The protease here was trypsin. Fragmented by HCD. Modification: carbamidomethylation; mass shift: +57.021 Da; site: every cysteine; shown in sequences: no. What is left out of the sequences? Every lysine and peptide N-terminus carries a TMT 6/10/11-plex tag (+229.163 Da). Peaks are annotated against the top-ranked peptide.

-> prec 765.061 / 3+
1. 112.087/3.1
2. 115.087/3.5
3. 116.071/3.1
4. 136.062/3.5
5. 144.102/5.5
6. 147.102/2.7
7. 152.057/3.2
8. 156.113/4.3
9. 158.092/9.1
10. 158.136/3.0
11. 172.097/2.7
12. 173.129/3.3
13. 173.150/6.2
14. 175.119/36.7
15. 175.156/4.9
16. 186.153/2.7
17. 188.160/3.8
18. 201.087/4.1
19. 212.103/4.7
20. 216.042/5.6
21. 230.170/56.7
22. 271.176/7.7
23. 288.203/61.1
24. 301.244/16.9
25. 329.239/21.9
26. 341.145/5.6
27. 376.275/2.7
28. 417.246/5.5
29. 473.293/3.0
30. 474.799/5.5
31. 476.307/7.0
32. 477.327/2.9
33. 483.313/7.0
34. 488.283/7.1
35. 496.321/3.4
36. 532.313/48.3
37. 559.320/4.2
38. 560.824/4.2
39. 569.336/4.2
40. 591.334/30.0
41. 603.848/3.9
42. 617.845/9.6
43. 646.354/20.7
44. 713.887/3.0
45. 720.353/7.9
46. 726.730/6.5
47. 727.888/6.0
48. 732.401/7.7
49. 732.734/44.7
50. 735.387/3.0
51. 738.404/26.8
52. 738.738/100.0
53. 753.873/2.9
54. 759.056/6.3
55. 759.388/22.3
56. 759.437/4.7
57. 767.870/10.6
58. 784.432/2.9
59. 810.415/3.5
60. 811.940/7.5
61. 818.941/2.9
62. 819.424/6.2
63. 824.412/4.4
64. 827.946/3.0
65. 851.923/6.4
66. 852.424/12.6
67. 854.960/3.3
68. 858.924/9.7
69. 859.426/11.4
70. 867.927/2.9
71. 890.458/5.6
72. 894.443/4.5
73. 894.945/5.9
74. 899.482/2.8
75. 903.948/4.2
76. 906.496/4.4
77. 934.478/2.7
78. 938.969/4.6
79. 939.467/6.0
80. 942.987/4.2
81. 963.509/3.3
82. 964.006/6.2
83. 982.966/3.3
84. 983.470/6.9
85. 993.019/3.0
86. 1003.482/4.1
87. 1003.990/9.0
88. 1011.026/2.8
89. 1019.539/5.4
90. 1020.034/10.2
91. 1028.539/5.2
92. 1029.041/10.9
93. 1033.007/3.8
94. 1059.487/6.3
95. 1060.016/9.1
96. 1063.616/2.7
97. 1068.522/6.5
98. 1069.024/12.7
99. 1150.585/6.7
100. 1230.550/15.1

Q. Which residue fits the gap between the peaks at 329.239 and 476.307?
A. That is a gap of 147.068, so it matches phenylalanine (F) (residue mass 147.068).

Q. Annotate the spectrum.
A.
175.119	y1 +R
288.203	y2 +L
417.246	y3 +E
488.283	y4 +A
559.320	y5 +A
646.354	y6 +S
759.437	y7 +I
1059.487	y9 +GY[Phospho]
1230.550	y11 +GN
851.923	y13^2+ +KD
982.966	y15^2+ +FD
329.239	b1 +V
476.307	b2 +F
591.334	b3 +D
474.799	b4^2+ +K
1063.616	b5 +D
532.313	b5^2+
560.824	b6^2+ +G
617.845	b7^2+ +N
767.870	b9^2+ +GY[Phospho]
824.412	b10^2+ +I
867.927	b11^2+ +S
938.969	b13^2+ +AA
1003.482	b14^2+ +E
158.092	y1-NH3
271.176	y2-NH3
858.924	b11-H2O^2+
894.443	b12-H2O^2+
301.244	a1
732.401	precursor-H3PO4^3+
759.056	precursor-H2O^3+
759.388	precursor-NH3^3+
201.087	internal AE
473.293	internal DK
735.387	internal FDKD
112.087	R-NH3 immonium
216.042	Y(ph) immonium
230.170	whole tag
852.424	y13^2+ 13C
859.426	b11-H2O^2+ 13C
894.945	b12-H2O^2+ 13C
939.467	b13^2+ 13C
983.470	y15^2+ 13C
1003.990	b14^2+ 13C

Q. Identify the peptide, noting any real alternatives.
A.
* VFDKDGNGY[Phospho]ISAAELR (prob. 99%)